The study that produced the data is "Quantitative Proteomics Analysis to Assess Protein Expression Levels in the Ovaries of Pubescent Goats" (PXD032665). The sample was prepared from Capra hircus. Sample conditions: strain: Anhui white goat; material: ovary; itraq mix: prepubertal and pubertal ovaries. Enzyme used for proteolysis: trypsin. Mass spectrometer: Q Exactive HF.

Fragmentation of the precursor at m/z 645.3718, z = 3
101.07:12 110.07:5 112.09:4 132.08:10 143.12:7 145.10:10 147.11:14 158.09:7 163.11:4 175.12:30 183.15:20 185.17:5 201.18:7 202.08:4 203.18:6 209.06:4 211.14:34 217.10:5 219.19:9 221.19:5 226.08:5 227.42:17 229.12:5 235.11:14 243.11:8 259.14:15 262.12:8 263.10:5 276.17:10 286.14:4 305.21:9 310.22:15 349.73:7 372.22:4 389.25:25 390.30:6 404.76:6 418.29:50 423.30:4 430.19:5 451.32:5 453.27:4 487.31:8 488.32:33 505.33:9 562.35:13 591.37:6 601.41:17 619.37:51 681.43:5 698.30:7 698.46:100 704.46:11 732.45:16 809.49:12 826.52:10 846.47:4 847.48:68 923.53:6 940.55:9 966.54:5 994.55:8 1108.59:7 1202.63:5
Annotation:
mz,ion
175.12,y1
276.17,y2
389.25,y3
488.32,y4
601.41,y5
698.46,y6
349.73,y6^2
826.52,y7
940.55,y8
418.29,b1
505.33,b2
562.35,b3
619.37,b4
732.45,b5
847.48,b6
994.55,b7
1108.59,b8
158.09,y1-NH3
259.14,y2-NH3
372.22,y3-NH3
681.43,y6-NH3
809.49,y7-NH3
404.76,y7-H2O^2
923.53,y8-NH3
487.31,b2-H2O
390.30,a1
704.46,a5
183.15,int. PL-CO
202.08,int. SGG
211.14,int. PL
229.12,int. ID
235.11,int. DF-CO
243.11,int. NQ
262.12,int. FN
263.10,int. DF
286.14,int. GID
423.30,int. PLVI
101.07,immonium Q
112.09,immonium R-NH3
Possible identities:
1) [+304.2054]-LSGGIDFNQPLVITR | confident, 99%
Modifications: an iTRAQ 8-plex tag on the N-terminus | Molecular formula: C80[13C]7H144N23[15N]O25 | Intensity explained: 79% | Bond coverage: 14 of 14 | Species: Capra hircus | Measured neutral mass: 1933.094 Da